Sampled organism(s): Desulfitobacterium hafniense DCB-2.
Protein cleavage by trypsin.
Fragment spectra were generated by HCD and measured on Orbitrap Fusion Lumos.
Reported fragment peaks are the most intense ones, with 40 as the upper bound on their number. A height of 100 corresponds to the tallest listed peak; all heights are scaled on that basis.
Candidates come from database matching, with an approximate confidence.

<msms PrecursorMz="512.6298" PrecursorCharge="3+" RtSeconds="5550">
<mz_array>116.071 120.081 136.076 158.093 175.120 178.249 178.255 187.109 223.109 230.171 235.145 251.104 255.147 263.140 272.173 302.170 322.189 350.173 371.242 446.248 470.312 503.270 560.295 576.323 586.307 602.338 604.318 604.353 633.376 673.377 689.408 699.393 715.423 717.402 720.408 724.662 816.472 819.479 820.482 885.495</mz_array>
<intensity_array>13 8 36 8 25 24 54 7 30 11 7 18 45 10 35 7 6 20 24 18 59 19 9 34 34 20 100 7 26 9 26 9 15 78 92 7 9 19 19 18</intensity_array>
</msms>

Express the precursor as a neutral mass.
Neutral mass: 1534.868 Da; formula: (m/z − 1.00728) × 3.

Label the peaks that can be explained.
y1 +R = 175.120 | y2 +P = 272.173 | y3 +V = 371.242 | y4 +V = 470.312 | y5 +Y = 633.376 | y6 +S = 720.408 | y7 +V = 819.479 | b2 +[TMT6plex]-TD = 446.248 | b3 +G = 503.270 | b4 +T = 604.318 | b5 +L = 717.402 | b6 +V = 816.472 | y1-17 = 158.093 | y2-17 = 255.147 | b4-18 = 586.307 | b5-18 = 699.393 | b7-18 = 885.495 | a4 = 576.323 | a5 = 689.408 | internal VS = 187.109 | internal SY-28 = 223.109 | internal YV-28 = 235.145 | internal SY = 251.104 | internal YV = 263.140 | internal VSY = 350.173 | imm(Y) = 136.076 | whole tag = 230.171 | y7 13C = 820.482

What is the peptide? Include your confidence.
[TMT6plex]-TDGTLVSYVVPR, 0.99